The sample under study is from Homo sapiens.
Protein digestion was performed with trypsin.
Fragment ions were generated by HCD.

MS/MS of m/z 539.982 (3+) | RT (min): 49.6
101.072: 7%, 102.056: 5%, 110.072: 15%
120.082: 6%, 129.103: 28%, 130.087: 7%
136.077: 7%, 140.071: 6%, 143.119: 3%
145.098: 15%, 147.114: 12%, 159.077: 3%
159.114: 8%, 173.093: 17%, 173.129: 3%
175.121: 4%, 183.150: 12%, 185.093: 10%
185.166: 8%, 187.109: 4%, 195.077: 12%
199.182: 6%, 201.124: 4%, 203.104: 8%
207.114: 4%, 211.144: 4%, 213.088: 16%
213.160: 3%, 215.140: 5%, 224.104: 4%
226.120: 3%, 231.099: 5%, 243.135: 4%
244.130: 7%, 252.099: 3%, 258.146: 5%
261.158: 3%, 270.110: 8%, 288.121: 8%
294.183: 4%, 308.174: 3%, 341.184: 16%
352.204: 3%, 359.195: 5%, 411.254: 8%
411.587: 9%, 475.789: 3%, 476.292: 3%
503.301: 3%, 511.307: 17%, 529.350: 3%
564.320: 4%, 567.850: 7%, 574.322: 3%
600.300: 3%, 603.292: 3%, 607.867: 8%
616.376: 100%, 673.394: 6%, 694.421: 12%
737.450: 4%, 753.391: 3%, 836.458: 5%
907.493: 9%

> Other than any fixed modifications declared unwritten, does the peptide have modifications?
No, none.

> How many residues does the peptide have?
Its length is 16 residues.

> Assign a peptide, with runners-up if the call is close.
1. ETGVPIAGRHAVVVGR, almost certain

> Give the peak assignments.
616.376 y12++; 511.307 y10++; 213.088 b2-H2O; 110.072 H immonium; 694.421 y14++; 183.150 PI-CO internal; 288.121 b3; 607.867 y12-NH3++; 270.110 b3-H2O; 203.104 a2; 567.850 y11++; 231.099 b2; 258.146 TGV internal; 102.056 a1; 737.450 y7; 175.121 y1; 211.144 PI internal; 476.292 y9++ isotope; 475.789 y9++; 308.174 HAV internal; 159.077 TG internal; 529.350 y5